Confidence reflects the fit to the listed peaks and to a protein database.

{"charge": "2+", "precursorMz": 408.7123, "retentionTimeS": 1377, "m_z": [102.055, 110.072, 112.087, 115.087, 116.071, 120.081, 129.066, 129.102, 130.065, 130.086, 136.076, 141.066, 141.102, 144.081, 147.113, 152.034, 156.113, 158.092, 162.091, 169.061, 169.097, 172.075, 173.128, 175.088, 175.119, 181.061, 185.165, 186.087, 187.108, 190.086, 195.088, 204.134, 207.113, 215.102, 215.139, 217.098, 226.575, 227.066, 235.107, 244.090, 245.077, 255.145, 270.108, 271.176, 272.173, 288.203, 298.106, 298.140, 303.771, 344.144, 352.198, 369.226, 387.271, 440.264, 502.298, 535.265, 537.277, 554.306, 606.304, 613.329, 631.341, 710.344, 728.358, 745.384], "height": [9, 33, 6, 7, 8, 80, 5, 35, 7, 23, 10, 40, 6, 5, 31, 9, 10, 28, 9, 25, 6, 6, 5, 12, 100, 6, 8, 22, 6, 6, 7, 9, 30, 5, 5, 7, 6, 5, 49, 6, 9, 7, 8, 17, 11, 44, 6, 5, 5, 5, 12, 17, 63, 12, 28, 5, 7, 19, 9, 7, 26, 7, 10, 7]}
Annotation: {"y1": 175.119, "y2": 288.203, "y3": 387.271, "y4": 502.298, "y5": 631.341, "y6": 745.384, "b2": 186.087, "y2-17": 271.176, "y5-18": 613.329, "y6-17": 728.358, "b2-17": 169.061, "b3-17": 298.106, "a2": 158.092, "internal-EDV": 344.144, "imm(E)": 102.055, "imm(R-17)": 112.087}
Hits:
1. ANEDVLR (confidence 99%)
Molecular formula: C33H57N11O13 | Calculated mass: 815.4137 Da | Precursor error: -4.5 ppm | Cleavages seen: 6 of 6 | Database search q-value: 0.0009 | Protein: 2-oxoglutarate dehydrogenase, mitochondrial (Ogdh1, Q8IQQ0) | Residues: 168-174 | Measured neutral mass: 815.410 Da

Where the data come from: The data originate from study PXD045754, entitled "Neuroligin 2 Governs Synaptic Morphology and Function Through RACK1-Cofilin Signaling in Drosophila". Origin (species): Drosophila melanogaster. Recorded for this sample: extract: affinity pull-down. Enzyme: trypsin. Spectra were recorded on Q Exactive using HCD fragmentation.